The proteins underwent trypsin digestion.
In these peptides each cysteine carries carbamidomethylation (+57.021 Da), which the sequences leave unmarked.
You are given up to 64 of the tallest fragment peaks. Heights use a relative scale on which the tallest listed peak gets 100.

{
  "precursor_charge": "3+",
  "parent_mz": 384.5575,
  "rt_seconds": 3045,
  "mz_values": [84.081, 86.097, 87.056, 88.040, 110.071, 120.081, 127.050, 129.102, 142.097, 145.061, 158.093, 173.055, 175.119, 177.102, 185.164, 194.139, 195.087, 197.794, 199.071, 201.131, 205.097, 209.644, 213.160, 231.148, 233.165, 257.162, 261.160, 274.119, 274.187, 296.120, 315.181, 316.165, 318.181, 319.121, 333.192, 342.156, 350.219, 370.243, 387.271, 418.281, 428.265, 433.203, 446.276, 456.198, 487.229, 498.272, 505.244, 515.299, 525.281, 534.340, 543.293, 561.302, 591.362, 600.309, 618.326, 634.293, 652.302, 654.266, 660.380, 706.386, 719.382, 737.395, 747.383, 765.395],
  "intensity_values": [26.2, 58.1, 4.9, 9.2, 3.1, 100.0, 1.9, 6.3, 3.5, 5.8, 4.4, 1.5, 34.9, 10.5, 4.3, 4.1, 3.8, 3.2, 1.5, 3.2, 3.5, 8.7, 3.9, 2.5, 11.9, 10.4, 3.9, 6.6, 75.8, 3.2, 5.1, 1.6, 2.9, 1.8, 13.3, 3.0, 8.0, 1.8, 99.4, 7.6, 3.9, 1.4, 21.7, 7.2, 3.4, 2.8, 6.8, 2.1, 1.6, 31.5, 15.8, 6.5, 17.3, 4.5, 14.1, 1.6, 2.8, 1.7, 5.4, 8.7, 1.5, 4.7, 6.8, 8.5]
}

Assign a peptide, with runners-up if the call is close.
1. KGFIN(deam)GFIVR [confident, 99%]

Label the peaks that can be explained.
84.081 K-NH3 immonium | 86.097 L/I immonium | 120.081 F immonium | 145.061 internal N(deam)G-CO | 158.093 y(1)-NH3 | 173.055 internal N(deam)G | 175.119 y(1) | 177.102 internal GF-CO | 185.164 internal IV-CO | 194.139 y(3)²⁺ | 205.097 internal GF | 213.160 internal IV | 233.165 internal FI-CO | 257.162 y(2)-NH3 | 261.160 internal FI | 274.187 y(2) | 315.181 b(3)-H2O | 316.165 b(3)-NH3 | 318.181 internal GFI | 333.192 b(3) | 370.243 y(3)-NH3 | 387.271 y(3) | 418.281 a(4) | 428.265 b(4)-H2O | 446.276 b(4) | 534.340 y(4) | 543.293 b(5)-H2O | 561.302 b(5) | 591.362 y(5) | 600.309 b(6)-H2O | 618.326 b(6) | 706.386 y(6) | 737.395 a(7) | 747.383 b(7)-H2O | 765.395 b(7)

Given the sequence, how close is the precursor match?
The expected m/z is 384.5572, making the error +0.7 ppm.

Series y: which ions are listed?
y1, y2, y3, y4, y5 and y6.

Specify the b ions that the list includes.
b3, b4, b5, b6 and b7.

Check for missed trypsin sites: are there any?
Missed cleavage count: 1; located after K1.